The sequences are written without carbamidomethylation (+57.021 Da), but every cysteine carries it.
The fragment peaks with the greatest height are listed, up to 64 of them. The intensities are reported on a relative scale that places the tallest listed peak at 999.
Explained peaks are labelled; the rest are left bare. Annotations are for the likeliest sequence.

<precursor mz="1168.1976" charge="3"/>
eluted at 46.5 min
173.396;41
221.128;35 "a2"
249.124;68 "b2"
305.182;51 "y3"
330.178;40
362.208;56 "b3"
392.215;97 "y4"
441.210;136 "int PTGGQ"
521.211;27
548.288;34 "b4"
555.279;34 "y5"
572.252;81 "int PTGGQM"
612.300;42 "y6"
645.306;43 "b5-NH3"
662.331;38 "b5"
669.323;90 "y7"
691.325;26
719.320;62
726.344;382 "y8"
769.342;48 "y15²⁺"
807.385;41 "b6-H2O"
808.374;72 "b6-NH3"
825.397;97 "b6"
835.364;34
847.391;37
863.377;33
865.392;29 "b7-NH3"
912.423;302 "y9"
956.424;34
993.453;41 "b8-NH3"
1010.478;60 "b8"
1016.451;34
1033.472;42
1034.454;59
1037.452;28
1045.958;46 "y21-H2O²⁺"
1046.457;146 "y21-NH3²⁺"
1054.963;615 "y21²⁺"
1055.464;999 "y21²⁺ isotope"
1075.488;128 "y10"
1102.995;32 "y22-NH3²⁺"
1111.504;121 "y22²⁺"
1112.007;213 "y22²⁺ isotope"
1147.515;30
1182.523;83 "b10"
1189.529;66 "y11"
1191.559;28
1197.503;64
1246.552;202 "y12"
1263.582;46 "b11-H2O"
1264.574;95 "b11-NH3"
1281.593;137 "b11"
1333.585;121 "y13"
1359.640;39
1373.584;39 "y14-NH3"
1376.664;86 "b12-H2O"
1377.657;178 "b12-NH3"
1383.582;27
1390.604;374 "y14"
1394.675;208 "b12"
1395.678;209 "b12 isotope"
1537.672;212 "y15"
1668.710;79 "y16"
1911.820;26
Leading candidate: TFLWNYGQGDVLPTGGQMFGSGNYWGGGYSSAK (99%)
Modified residues: none
Mass error: -0.4 ppm
Explained intensity: 90%
Cleavages seen: 23 of 32
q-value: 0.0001
Precursor neutral mass: 3501.571 Da
Residues whose order the peaks leave open: T1-F2, G7-Q8, G9-D10, P13-Q17, S31-K33

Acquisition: The analysed material came from Ferrimicrobium acidiphilum DSM 19497. Sample conditions: run type: fraction series; strain: DSM 19497; material: cells; fraction: basic reverse phase fraction 05. Digest: trypsin. Fragmentation by HCD; spectra measured on Orbitrap Fusion.